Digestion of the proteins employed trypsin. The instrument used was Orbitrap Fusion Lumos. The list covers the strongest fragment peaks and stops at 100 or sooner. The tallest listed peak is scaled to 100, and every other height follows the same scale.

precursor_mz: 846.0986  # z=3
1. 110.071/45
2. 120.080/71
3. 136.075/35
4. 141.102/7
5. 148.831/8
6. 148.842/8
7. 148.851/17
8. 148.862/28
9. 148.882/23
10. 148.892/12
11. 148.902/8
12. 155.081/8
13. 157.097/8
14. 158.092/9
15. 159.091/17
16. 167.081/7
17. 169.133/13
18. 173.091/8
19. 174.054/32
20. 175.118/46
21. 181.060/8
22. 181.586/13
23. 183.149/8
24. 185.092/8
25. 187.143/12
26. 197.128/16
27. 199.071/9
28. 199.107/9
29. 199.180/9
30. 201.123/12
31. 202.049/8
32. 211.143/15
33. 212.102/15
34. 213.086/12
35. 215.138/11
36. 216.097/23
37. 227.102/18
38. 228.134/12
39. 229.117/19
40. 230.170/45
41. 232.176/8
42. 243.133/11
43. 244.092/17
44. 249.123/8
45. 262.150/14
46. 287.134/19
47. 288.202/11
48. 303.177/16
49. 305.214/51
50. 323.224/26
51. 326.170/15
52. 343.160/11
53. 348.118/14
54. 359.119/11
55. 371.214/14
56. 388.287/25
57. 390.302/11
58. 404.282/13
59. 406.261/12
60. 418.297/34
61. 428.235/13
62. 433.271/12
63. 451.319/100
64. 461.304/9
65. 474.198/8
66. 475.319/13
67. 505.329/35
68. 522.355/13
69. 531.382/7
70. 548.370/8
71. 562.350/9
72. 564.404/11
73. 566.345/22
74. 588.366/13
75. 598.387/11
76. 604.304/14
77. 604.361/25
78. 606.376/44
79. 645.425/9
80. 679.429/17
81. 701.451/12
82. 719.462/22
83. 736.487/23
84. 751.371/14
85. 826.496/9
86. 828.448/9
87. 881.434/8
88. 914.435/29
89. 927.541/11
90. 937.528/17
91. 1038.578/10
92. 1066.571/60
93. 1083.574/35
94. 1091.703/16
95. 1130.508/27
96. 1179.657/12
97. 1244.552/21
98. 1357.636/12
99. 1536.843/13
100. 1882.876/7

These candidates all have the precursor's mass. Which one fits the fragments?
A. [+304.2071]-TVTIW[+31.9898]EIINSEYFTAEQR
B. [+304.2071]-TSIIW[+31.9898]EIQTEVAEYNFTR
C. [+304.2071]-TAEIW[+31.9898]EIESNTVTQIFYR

Best fit: A
Counting the matched b and y ions gives 15 for A, 8 for B and 3 for C.

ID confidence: strong, 90%
Peak assignments: 175.118 is y1 | 303.177 is y2 | 604.304 is y5 | 751.371 is y6 | 914.435 is y7 | 1130.508 is y9 | 1244.552 is y10 | 1357.636 is y11 | 406.261 is b1 | 505.329 is b2 | 606.376 is b3 | 719.462 is b4 | 937.528 is b5 | 1066.571 is b6 | 1179.657 is b7 | 158.092 is y1-NH3 | 588.366 is b3-H2O | 701.451 is b4-H2O | 1038.578 is a6 | 120.080 is immonium F | 136.075 is immonium Y | 159.091 is immonium W | 305.214 is whole tag